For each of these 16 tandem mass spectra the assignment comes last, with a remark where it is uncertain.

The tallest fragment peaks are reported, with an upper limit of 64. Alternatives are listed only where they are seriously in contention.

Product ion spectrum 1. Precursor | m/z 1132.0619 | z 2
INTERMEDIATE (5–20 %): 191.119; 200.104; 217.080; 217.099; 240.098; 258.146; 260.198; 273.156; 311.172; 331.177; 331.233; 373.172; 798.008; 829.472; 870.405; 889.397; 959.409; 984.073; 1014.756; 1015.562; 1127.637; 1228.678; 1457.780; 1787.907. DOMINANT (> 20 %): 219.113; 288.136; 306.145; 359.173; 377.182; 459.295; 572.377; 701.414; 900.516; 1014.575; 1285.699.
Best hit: AFSAVDTDGNGTINAQELGAALK 99%
Assignments: 260.198 is y2 +LK, 331.233 is y3 +A, 459.295 is y5 +GA, 572.377 is y6 +L, 701.414 is y7 +E, 829.472 is y8 +Q, 900.516 is y9 +A, 1014.575 is y10 +N, 1127.637 is y11 +I, 1228.678 is y12 +T, 1285.699 is y13 +G, 1787.907 is y18, 219.113 is b2 +AF, 306.145 is b3 +S, 377.182 is b4 +A, 288.136 is b3-18, 359.173 is b4-18, 191.119 is a2, 200.104 is internal-AQ, 217.080 is internal-DT, 258.146 is internal-SAV, 373.172 is internal-SAVD

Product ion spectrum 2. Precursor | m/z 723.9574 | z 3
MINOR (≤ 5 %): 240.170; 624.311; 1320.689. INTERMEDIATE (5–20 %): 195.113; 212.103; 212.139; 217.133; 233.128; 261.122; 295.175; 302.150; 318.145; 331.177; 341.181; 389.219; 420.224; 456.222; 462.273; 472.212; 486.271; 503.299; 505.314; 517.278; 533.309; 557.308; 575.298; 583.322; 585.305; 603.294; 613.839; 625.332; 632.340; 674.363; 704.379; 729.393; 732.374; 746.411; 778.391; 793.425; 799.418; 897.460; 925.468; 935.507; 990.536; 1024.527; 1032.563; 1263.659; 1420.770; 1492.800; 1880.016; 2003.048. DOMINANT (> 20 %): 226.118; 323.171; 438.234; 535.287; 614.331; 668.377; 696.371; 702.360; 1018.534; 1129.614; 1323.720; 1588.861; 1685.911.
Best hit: EESSSDSDMGFHESQQNQK 60%
Assignments: 389.219 is y3 +NQK, 195.113 is y3^2, 517.278 is y4 +Q, 323.171 is y5^2 +Q, 732.374 is y6 +S

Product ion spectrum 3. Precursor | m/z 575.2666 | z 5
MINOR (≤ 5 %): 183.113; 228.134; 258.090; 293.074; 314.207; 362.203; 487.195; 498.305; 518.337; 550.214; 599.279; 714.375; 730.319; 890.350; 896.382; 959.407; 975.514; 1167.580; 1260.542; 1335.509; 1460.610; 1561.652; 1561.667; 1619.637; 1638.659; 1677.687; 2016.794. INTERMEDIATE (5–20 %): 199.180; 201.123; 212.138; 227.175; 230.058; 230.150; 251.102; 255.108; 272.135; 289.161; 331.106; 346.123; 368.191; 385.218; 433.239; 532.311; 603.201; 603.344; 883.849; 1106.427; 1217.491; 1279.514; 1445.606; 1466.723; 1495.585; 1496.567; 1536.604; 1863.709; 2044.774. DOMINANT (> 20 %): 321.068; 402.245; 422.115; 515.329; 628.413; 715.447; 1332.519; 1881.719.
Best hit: C(cam)C(cam)TKPESERMPC(cam)TEDYLSLILNR 99%
Assignments: 289.161 is y2 +NR, 402.245 is y3 +L, 515.329 is y4 +I, 628.413 is y5 +L, 715.447 is y6 +S, 321.068 is b2 +C(cam)C(cam), 422.115 is b3 +T, 550.214 is b4 +K, 1279.514 is b10, 1536.604 is b12 +PC(cam), 883.849 is b14^2 +TE, 1881.719 is b15 +D, 2044.774 is b16 +Y, 272.135 is y2-17, 385.218 is y3-17, 498.305 is y4-17, 1619.637 is b13-18, 1863.709 is b15-18, 293.074 is a2, 2016.794 is a16, 183.113 is internal-LS-18, 199.180 is internal-LI-28, 201.123 is internal-LS, 212.138 is internal-TK-18, 227.175 is internal-LI, 228.134 is internal-LN, 230.150 is internal-TK, 258.090 is internal-PC(cam), 314.207 is internal-LSL, 346.123 is internal-ESE, 599.279 is internal-PESER, 730.319 is internal-PESERM

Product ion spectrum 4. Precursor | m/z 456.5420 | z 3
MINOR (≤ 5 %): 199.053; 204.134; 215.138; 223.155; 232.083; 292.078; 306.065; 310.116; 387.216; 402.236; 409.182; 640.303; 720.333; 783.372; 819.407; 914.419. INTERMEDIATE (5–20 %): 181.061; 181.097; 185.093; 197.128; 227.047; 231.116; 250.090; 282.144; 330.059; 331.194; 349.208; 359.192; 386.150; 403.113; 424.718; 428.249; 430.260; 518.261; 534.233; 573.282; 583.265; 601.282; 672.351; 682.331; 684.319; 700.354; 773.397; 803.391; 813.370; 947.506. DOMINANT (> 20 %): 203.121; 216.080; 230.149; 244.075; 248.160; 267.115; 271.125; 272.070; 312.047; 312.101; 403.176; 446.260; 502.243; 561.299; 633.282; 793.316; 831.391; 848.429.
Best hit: EC(cam)MVMRDPTTK 99%
Assignments: 248.160 is y2 +TK, 349.208 is y3 +T, 446.260 is y4 +P, 848.429 is y7 +MRD, 424.718 is y7^2, 947.506 is y8 +V, 230.149 is y2-18, 331.194 is y3-18, 428.249 is y4-18, 272.070 is b2-18, 403.113 is b3-18, 387.216 is internal-VMR, 403.176 is internal-MRD, 502.243 is internal-VMRD, 518.261 is internal-MVMR

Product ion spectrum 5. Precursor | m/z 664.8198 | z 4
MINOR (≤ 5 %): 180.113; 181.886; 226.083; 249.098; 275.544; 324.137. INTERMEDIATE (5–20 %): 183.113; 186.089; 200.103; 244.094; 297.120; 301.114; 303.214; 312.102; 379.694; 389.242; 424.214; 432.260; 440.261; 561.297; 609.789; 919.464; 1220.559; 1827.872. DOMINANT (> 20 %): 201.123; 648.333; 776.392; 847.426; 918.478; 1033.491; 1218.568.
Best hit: LDQGNLHTSVSSAQGQDAAQSEEKR 90%
Assignments: 303.214 is y2 +KR, 432.260 is y3 +E, 561.297 is y4 +E, 648.333 is y5 +S, 776.392 is y6 +Q, 847.426 is y7 +A, 424.214 is y7^2, 918.478 is y8 +A, 1033.491 is y9 +D, 1218.568 is y11 +GQ, 609.789 is y11^2, 379.694 is y6-18^2, 201.123 is a2, 186.089 is internal-QG, 200.103 is internal-AQ, 244.094 is internal-DQ, 301.114 is internal-DQG

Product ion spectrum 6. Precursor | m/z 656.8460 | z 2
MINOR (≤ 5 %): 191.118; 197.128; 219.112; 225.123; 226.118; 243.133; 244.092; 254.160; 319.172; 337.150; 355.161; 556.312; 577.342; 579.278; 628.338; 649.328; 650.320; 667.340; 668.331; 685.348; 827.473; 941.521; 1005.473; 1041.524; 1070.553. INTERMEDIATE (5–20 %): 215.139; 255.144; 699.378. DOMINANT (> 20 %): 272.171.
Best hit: EIENKAIQDPR 99%
Assignments: 272.171 is y2 +PR, 628.338 is y5 +IQD, 699.378 is y6 +A, 827.473 is y7 +K, 941.521 is y8 +N, 1070.553 is y9 +E, 243.133 is b2 +EI, 685.348 is b6, 1041.524 is b9 +IQD, 254.160 is y2-18, 255.144 is y2-17, 225.123 is b2-18, 667.340 is b6-18, 668.331 is b6-17, 215.139 is a2, 244.092 is internal-EN

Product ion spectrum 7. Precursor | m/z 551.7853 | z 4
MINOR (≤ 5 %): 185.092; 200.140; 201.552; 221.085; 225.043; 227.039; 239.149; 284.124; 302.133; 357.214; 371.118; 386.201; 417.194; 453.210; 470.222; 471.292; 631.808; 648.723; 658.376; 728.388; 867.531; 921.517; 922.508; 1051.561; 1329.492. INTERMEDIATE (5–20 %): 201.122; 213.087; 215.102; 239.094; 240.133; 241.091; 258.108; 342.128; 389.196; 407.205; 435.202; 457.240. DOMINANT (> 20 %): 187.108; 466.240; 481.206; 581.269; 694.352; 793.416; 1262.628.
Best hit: DVSLAKADAAPDEKVLDSGFR 90%
Assignments: 466.240 is y4, 581.269 is y5 +D, 694.352 is y6 +L, 793.416 is y7 +V, 921.517 is y8 +K, 389.196 is y10^3 +DE, 1262.628 is y11 +P, 215.102 is b2 +DV, 302.133 is b3 +S, 284.124 is b3-18, 187.108 is a2, 185.092 is internal-PD-28, 200.140 is internal-AK, 201.122 is internal-SL, 213.087 is internal-PD, 240.133 is internal-AAP, 258.108 is internal-ADA, 342.128 is internal-PDE, 357.214 is internal-EKV, 386.201 is internal-AKAD, 470.222 is internal-PDEK

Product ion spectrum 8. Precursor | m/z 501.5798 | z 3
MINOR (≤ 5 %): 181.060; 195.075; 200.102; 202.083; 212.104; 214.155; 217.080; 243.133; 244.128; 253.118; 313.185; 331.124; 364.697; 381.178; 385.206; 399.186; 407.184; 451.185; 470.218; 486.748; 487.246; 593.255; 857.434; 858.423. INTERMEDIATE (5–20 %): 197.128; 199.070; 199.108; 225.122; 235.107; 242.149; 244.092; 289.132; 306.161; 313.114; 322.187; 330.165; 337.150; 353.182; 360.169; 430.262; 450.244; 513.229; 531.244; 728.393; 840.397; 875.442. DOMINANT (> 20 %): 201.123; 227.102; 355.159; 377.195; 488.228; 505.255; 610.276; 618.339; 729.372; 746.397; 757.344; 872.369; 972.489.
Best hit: SLESNPEQLQAMR 99%
Assignments: 306.161 is y2 +MR, 377.195 is y3 +A, 505.255 is y4 +Q, 618.339 is y5 +L, 746.397 is y6 +Q, 875.442 is y7 +E, 972.489 is y8 +P, 486.748 is y8^2, 201.123 is b2 +SL, 330.165 is b3 +E, 531.244 is b5 +SN, 757.344 is b7 +PE, 289.132 is y2-17, 360.169 is y3-17, 487.246 is y4-18, 488.228 is y4-17, 729.372 is y6-17, 857.434 is y7-18, 858.423 is y7-17, 399.186 is b4-18, 513.229 is b5-18, 610.276 is b6-18, 199.070 is internal-ES-18, 199.108 is internal-PE-28, 200.102 is internal-QA, 202.083 is internal-SN, 212.104 is internal-NP, 214.155 is internal-QL-28, 217.080 is internal-ES, 225.122 is internal-LE-18, 227.102 is internal-PE, 242.149 is internal-QL, 243.133 is internal-LE, 313.114 is internal-ESN-18, 313.185 is internal-LQA, 331.124 is internal-ESN, 337.150 is internal-PEQ-18, 355.159 is internal-PEQ

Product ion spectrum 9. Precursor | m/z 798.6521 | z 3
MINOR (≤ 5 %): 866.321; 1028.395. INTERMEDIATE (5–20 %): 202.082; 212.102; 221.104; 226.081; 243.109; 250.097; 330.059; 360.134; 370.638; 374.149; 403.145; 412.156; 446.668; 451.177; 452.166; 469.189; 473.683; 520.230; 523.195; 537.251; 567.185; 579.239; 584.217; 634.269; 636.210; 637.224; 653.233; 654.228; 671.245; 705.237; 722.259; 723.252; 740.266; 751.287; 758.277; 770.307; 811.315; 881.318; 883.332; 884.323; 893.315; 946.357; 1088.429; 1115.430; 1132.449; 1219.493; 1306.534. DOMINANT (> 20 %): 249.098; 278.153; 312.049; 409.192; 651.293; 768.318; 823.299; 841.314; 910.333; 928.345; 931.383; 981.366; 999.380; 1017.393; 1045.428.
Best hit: VHTGEM(ox)PYQC(cam)SDC(cam)GKSFSC(cam)K 60%
Assignments: 1088.429 is y9, 931.383 is b8, 1219.493 is b10 +QC(cam), 1306.534 is b11 +S, 579.239 is y10-18^2, 1115.430 is b19-18^2

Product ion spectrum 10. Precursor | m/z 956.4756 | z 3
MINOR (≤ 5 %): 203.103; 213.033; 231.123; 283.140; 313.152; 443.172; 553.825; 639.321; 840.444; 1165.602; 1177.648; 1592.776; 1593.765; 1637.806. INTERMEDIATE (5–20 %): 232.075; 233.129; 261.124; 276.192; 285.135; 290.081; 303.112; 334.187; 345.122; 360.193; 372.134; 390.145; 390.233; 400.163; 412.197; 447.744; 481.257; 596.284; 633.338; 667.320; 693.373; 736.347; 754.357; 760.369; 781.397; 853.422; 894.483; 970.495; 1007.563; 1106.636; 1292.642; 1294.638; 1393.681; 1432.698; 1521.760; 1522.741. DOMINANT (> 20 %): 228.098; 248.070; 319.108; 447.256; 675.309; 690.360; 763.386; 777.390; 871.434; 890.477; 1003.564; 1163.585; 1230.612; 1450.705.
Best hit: TTQANKHIIVAC(cam)EGNPYVPVHFDASV 90%
Assignments: 675.309 is y6, 871.434 is y8 +PV, 970.495 is y9 +V, 1230.612 is y11 +PY, 203.103 is b2 +TT, 781.397 is b7, 894.483 is b8 +I, 447.744 is b8^2, 1007.563 is b9 +I, 1106.636 is b10 +V, 553.825 is b10^2, 1637.806 is b15, 1165.602 is b21^2, 853.422 is y8-18, 313.152 is b3-18, 763.386 is b7-18, 334.187 is internal-PVH, 360.193 is internal-PYV, 400.163 is internal-HFD, 481.257 is internal-PVHF, 596.284 is internal-PVHFD, 667.320 is internal-PVHFDA, 693.373 is internal-PYVPVH

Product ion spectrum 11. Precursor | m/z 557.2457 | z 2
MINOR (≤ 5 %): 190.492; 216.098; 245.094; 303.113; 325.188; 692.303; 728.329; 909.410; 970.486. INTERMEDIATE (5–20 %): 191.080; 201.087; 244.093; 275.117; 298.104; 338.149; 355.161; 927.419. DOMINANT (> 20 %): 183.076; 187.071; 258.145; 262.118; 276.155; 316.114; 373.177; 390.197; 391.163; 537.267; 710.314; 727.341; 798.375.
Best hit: no peptide assigned

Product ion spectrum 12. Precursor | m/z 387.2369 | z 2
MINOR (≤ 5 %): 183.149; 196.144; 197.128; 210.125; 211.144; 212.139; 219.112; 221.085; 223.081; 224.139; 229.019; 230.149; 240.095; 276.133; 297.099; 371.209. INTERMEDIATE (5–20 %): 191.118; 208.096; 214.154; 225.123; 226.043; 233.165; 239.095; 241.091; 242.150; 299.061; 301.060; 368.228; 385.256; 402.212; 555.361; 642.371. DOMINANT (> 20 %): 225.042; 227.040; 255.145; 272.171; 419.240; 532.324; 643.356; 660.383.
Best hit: none found

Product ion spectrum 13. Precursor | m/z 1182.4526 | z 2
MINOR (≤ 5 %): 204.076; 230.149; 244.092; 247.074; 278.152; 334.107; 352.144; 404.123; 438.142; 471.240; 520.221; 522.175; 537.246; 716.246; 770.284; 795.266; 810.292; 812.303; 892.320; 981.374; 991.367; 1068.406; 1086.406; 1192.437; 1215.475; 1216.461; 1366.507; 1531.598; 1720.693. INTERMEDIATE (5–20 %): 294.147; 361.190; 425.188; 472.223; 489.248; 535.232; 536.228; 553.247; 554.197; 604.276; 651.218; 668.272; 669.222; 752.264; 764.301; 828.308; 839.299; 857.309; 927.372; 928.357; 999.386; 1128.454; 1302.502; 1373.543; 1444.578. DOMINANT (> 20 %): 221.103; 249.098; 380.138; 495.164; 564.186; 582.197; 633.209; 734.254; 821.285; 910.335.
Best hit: (pyro)-QHMDSSTSAASSSNYC(cam)NQMM(ox)K 70%; or (pyro)-QHMDSSTSAASSSNYC(cam)NQM(ox)MK 25%
Assignments for the leading candidate: 294.147 is y2 +M(ox)K, 425.188 is y3 +M, 553.247 is y4 +Q, 249.098 is b2 +(pyro)-QH, 380.138 is b3 +M, 495.164 is b4 +D, 582.197 is b5 +S, 669.222 is b6 +S, 770.284 is b7 +T, 857.309 is b8 +S, 999.386 is b10 +AA, 1086.406 is b11 +S, 230.149 is y2-64, 361.190 is y3-64, 489.248 is y4-64, 535.232 is y4-18, 810.292 is y6-17, 564.186 is b5-18, 651.218 is b6-18, 752.264 is b7-18, 839.299 is b8-18, 910.335 is b9-18, 981.374 is b10-18, 1068.406 is b11-18, 221.103 is a2, 352.144 is a3, 247.074 is internal-MD, 334.107 is internal-MDS, 438.142 is internal-NYC(cam)

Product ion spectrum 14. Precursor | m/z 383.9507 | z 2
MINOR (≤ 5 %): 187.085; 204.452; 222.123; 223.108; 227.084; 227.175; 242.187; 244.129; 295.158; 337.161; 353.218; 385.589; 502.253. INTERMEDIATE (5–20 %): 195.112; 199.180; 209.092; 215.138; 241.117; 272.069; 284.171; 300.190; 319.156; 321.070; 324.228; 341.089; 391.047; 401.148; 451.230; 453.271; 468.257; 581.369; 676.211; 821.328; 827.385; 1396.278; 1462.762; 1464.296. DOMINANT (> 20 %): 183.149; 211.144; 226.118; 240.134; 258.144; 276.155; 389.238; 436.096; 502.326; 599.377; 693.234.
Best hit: not identified

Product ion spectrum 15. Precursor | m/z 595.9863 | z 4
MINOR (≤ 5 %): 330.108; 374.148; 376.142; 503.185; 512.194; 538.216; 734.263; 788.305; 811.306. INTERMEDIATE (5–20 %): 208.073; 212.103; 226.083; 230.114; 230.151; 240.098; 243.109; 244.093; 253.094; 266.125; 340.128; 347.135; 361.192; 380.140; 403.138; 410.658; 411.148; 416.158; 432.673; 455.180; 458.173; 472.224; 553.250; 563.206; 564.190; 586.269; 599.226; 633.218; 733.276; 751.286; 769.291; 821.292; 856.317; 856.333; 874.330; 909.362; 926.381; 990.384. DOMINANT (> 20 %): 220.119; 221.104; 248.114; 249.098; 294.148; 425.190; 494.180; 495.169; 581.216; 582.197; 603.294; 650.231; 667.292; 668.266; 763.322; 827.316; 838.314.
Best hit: QHMDSSTSAASSSNYC(cam)NQMM(ox)K 90%; or QHMDSSTSAASSSNYC(cam)NQM(ox)MK 5%
Assignments for the leading candidate: 294.148 is y2 +M(ox)K, 425.190 is y3 +M, 553.250 is y4 +Q, 667.292 is y5 +N, 827.316 is y6 +C(cam), 990.384 is y7 +Y, 266.125 is b2 +QH, 512.194 is b4 +MD, 599.226 is b5 +S, 874.330 is b8 +STS, 230.151 is y2-64, 361.192 is y3-64, 603.294 is y5-64, 763.322 is y6-64, 926.381 is y17-18^2, 248.114 is b2-18, 249.098 is b2-17, 380.140 is b3-17, 494.180 is b4-18, 495.169 is b4-17, 581.216 is b5-18, 582.197 is b5-17, 769.291 is b7-18, 856.333 is b8-18, 212.103 is internal-SAA-18, 230.114 is internal-SAA, 243.109 is internal-NQ, 374.148 is internal-NQM, 403.138 is internal-C(cam)NQ

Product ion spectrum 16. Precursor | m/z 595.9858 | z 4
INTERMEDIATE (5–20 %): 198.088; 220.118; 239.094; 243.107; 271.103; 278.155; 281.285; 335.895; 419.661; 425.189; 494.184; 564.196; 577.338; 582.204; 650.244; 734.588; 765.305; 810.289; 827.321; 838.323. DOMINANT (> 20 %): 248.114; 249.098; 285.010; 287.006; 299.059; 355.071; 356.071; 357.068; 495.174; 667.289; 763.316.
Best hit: QHMDSSTSAASSSNYC(cam)NQM(ox)MK 35%; or QHMDSSTSAASSSNYC(cam)NQMM(ox)K 20%
Assignments for the leading candidate: 278.155 is y2 +MK, 425.189 is y3 +M(ox), 667.289 is y5 +NQ, 827.321 is y6 +C(cam), 810.289 is y6-17, 248.114 is b2-18, 249.098 is b2-17, 494.184 is b4-18, 495.174 is b4-17, 582.204 is b5-17

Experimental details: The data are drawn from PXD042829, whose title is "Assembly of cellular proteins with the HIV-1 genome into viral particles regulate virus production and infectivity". Derived from Homo sapiens. Digested with trypsin. Recorded on Q Exactive. Where isotope peaks gave a fragment's charge, it was converted to its singly charged m/z.